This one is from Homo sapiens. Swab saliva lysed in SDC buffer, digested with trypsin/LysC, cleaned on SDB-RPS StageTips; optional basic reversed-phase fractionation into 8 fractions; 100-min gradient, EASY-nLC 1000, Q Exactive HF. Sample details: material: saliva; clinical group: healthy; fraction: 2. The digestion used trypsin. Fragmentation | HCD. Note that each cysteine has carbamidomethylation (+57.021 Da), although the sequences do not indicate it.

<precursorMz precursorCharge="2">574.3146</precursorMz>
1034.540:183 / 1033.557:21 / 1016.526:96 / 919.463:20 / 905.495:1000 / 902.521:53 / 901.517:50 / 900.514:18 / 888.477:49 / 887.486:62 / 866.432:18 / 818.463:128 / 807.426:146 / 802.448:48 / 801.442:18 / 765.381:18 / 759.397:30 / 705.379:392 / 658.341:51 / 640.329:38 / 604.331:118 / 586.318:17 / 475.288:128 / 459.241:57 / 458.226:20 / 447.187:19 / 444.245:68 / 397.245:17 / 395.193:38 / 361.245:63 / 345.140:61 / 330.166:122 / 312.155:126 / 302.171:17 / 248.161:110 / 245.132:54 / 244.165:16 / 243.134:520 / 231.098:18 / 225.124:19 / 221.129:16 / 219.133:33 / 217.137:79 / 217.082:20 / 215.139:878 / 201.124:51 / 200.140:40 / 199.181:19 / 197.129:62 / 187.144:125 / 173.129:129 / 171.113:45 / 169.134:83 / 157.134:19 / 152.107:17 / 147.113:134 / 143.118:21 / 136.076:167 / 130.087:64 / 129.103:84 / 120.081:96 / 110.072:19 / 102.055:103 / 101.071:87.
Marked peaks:
| m/z | ion |
|---|---|
| 147.113 | y_1 |
| 248.161 | y_2 |
| 361.245 | y_3 |
| 475.288 | y_4 |
| 604.331 | y_5 |
| 705.379 | y_6 |
| 818.463 | y_7 |
| 905.495 | y_8 |
| 1034.540 | y_9 |
| 243.134 | b_2 |
| 330.166 | b_3 |
| 129.103 | y_1-18 |
| 130.087 | y_1-17 |
| 586.318 | y_5-18 |
| 801.442 | y_7-17 |
| 887.486 | y_8-18 |
| 444.245 | y_8-18^2+ |
| 1016.526 | y_9-18 |
| 225.124 | b_2-18 |
| 312.155 | b_3-18 |
| 215.139 | a_2 |
| 302.171 | a_3 |
| 173.129 | int. SL-28 |
| 201.124 | int. SL |
| 217.082 | int. Q[Deamidated]S |
| 231.098 | int. TE |
| 345.140 | int. TEN |
| 458.226 | int. LTEN |
| 102.055 | imm E |
Interpretation: LQ[Deamidated]SLTENLTK
Match probability: 0.99
Lower-ranked matches: none found
Chemical formula: C49H86N12O19 | Calculated monoisotopic mass: 1146.6132 Da | Organism: Homo sapiens